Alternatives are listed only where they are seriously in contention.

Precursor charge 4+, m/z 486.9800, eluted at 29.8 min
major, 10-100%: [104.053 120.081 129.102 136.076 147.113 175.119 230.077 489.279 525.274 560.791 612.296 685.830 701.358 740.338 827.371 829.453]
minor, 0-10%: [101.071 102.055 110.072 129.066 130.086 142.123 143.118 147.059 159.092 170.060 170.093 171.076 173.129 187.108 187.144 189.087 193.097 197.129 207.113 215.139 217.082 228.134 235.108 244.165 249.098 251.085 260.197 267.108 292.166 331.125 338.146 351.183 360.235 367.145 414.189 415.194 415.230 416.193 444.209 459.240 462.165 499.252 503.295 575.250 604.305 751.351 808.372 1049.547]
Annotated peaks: 120.081 F immonium, 701.358 y6, 612.296 y11^2+, 136.076 Y immonium, 175.119 y1, 560.791 y10^2+, 685.830 y12^2+, 489.279 y4, 829.453 y7, 104.053 M immonium, 230.077 internal-DN, 525.274 y9^2+, 187.144 a2, 331.125 internal-TDN, 215.139 b2, 415.230 y7^2+, 575.250 b5, 444.209 b4, 217.082 internal-TD, 751.351 y13^2+, 102.055 E immonium, 462.165 internal-TDNM, 360.235 y3, 1049.547 y9, 292.166 internal-YK, 189.087 internal-TD-28, 251.085 internal-FC, 351.183 y6^2+, 604.305 y5, 101.071 internal-AG-28, 129.066 internal-AG, 808.372 y14^2+, 197.129 b2-18
Suggested sequence: ITDNMFCAGYKPDEGKR
Reliability: 0.99
PTMs: none | Molecular formula: C83H129N23O27S2 | Theoretical neutral mass: 1943.8870 Da | Precursor error: +2.0 ppm | Bonds covered: 13 of 16 | From protein: Prothrombin (F2, P00734) | Protein's organism: Homo sapiens | Precursor neutral mass: 1943.891 Da | Residues whose order the peaks leave open: I1-T2, G9-Y10, G15-K16

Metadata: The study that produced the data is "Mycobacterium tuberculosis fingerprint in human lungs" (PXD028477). The study's record names Homo sapiens and Mycobacterium tuberculosis H37Rv. Recorded for this sample: material: exhaled breath condensate; extract: total protein, trypsin digest. The protein sample was treated with trypsin for digestion. Acquired on Q Exactive HF-X.